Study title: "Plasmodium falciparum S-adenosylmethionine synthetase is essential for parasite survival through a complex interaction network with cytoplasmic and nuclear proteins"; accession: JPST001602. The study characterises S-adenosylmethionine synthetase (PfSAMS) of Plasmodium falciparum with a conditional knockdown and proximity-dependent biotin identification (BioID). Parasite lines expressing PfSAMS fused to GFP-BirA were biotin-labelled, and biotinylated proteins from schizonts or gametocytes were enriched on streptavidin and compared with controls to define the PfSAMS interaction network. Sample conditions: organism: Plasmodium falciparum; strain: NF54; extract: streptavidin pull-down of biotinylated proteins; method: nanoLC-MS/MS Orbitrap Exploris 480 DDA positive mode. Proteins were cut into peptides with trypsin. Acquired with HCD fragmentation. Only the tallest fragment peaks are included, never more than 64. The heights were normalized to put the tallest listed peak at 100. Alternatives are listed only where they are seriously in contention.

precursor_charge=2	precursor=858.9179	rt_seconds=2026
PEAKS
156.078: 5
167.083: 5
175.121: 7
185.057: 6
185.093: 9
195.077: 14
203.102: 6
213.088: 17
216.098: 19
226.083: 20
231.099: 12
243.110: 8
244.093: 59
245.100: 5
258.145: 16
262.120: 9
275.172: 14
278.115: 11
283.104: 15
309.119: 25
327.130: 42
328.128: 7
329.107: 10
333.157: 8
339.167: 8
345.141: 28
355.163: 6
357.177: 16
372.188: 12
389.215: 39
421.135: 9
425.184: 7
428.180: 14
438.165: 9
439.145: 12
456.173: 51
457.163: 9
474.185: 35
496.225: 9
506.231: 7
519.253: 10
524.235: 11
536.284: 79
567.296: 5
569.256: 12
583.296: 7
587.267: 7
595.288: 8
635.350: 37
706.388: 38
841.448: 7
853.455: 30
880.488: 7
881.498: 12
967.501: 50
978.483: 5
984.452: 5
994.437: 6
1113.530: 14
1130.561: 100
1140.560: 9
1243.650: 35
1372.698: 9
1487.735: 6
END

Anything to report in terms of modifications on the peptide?
None.

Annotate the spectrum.
275.172 y2+ +QK | 389.215 y3+ +N | 536.284 y4+ +F | 635.350 y5+ +V | 706.388 y6+ +A | 853.455 y7+ +F | 967.501 y8+ +N | 1130.561 y9+ +Y | 1243.650 y10+ +I | 1372.698 y11+ +E | 231.099 b2+ +ET | 345.141 b3+ +N | 474.185 b4+ +E | 587.267 b5+ +I | 258.145 y2-NH3+ | 372.188 y3-NH3+ | 519.253 y4-NH3+ | 1113.530 y9-NH3+ | 213.088 b2-H2O+ | 327.130 b3-H2O+ | 456.173 b4-H2O+ | 457.163 b4-NH3+ | 569.256 b5-H2O+ | 203.102 a2+ | 216.098 internal-TN | 226.083 internal-NE-H2O | 243.110 internal-NQ | 244.093 internal-NE | 262.120 internal-NF | 278.115 internal-YN | 333.157 internal-NFA | 339.167 internal-NEI-H2O | 357.177 internal-NEI | 425.184 internal-YNF

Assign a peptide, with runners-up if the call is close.
1. ETNEIYNFAVFNQK (prob. 99%)